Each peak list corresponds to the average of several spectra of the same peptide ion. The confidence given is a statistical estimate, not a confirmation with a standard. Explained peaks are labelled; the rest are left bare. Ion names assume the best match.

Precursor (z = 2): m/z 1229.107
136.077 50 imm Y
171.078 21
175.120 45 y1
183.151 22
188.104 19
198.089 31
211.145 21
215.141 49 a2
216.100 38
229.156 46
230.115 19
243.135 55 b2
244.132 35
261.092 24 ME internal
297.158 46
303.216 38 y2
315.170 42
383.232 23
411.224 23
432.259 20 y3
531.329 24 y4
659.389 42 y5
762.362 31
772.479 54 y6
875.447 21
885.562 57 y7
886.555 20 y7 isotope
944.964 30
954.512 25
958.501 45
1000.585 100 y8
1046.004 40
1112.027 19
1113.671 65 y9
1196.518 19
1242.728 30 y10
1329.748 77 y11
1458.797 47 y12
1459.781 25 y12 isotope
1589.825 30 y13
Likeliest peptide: LEYLM[+15.9949]AMMESEIDLLQVEKR
Assignment confidence: fair, 75%
Next best: LEYLMAM[+15.9949]MESEIDLLQVEKR (speculative, 25%)
Organism: Escherichia coli

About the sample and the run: Organism: Escherichia coli. MS/MS fragmentation: HCD.